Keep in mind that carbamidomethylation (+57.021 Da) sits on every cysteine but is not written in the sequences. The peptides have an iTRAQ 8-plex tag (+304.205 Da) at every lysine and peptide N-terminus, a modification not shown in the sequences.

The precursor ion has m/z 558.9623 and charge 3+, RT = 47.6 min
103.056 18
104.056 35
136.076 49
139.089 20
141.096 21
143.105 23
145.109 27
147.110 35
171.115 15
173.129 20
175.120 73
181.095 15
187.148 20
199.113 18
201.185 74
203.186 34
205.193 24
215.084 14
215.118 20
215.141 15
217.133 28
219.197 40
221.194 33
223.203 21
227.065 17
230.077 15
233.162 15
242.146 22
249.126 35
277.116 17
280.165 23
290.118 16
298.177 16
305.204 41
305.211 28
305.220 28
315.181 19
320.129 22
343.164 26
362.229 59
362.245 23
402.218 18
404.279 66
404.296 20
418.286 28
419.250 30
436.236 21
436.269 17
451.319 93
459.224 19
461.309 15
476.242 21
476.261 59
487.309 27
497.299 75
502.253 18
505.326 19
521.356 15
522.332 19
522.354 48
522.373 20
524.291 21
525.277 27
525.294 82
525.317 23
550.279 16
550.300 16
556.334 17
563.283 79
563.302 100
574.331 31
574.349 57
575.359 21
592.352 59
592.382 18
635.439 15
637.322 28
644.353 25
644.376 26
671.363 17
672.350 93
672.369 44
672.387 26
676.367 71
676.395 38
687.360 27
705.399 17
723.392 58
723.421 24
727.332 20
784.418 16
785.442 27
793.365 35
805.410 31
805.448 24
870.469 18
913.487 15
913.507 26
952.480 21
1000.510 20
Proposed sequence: VTSMFELSGPFR
Confidence: 99%
Modified residues: only the fixed ones; Monoisotopic mass: 1673.8754 Da; Precursor mass error: -6.1 ppm; Species: Felis catus; Precursor neutral mass: 1673.865 Da; Residues the ladder does not order: G9-F11
Fragment ions:
y1 +R	175.120
y4 +GPF	476.261
y5 +S	563.302
y6 +L	676.367
y7 +E	805.410
y8 +F	952.480
b1 +V	404.279
b2 +T	505.326
b3 +S	592.352
b4 +M	723.392
b5 +F	870.469
y3-NH3	402.218
b2-H2O	487.309
b3-H2O	574.349
b4-H2O	705.399
immonium M	104.056
tag ion	305.211

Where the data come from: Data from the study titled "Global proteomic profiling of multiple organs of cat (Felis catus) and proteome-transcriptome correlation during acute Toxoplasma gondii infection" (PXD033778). Organism: Felis catus. The sample: time: 7 days post-infection. Proteolysis: trypsin. Measured on TripleTOF 5600.